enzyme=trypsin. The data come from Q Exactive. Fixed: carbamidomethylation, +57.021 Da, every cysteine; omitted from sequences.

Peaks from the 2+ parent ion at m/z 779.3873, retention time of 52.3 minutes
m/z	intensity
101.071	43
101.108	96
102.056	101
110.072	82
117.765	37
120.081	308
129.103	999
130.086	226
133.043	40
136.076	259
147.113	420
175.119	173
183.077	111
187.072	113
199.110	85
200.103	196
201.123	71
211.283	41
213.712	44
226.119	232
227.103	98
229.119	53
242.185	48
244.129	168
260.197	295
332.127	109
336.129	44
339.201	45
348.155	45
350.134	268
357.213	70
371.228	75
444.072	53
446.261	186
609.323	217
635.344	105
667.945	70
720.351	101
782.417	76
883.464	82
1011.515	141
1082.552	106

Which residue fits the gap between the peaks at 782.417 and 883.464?
The match is threonine (T): gap 101.047, residue mass 101.048.

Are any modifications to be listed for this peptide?
No.

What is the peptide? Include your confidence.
{"AQFEAQTFPYTVR": 0.99}

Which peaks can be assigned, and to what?
m/z 101.071: Imm-Q
m/z 102.056: Imm-E
m/z 120.081: Imm-F
m/z 136.076: Imm-Y
m/z 175.119: y1
m/z 183.077: b2-NH3
m/z 200.103: b2
m/z 348.155: int(FEA)
m/z 635.344: y5
m/z 782.417: y6
m/z 883.464: y7
m/z 1011.515: y8
m/z 1082.552: y9